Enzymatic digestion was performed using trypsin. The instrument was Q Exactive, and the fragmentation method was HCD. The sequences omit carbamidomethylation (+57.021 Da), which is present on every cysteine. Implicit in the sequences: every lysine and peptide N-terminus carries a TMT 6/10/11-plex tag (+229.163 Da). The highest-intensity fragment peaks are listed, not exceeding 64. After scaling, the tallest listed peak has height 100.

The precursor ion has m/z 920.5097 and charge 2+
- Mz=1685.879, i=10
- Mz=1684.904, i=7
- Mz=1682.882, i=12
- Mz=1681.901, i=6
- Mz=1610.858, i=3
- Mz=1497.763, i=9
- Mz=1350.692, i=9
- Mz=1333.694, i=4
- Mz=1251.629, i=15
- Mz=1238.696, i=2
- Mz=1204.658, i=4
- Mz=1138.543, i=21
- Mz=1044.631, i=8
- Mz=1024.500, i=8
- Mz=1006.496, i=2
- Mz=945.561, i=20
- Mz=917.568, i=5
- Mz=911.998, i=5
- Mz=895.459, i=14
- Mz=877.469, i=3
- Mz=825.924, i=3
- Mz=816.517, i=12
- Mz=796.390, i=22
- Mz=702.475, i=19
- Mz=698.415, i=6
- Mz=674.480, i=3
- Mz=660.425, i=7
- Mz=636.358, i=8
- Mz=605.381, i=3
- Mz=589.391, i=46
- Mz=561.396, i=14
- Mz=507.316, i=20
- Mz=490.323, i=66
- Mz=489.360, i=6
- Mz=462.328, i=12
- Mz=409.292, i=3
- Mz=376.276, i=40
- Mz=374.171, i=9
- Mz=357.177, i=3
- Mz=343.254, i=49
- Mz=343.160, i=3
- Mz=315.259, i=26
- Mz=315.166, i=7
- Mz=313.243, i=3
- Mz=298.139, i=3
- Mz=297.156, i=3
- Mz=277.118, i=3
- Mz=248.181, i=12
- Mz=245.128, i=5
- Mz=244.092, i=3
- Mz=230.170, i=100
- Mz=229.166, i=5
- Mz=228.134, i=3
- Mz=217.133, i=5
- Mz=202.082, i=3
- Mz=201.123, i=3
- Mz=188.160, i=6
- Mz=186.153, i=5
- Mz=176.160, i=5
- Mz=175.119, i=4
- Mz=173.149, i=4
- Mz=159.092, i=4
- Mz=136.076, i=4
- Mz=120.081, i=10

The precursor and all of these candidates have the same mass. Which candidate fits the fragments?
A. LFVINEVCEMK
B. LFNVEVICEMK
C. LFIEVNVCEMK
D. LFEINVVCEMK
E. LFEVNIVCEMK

Answer: A, LFVINEVCEMK. Ion types: b and y; matched: 19 for A, 11 for B, 13 for C, 13 for D and 13 for E.

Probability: 99%
Peak annotations: 230.170: intact tag | 490.323: b(2) | 343.254: b(1) | 589.391: b(3) | 376.276: y(1) | 315.259: a(1) | 796.390: y(4) | 1138.543: y(7) | 507.316: y(2) | 945.561: b(6) | 702.475: b(4) | 1251.629: y(8) | 895.459: y(5) | 561.396: a(3) | 816.517: b(5) | 462.328: a(2) | 120.081: immonium F | 1497.763: y(10) | 1350.692: y(9) | 636.358: y(3) | 1024.500: y(6) | 1044.631: b(7) | 911.998: precursor-NH3++ | 917.568: a(6) | 1333.694: b(9) | 1204.658: b(8) | 357.177: INE internal | 674.480: a(4) | 228.134: IN internal | 343.160: NEV internal | 244.092: NE internal | 1006.496: y(6)-H2O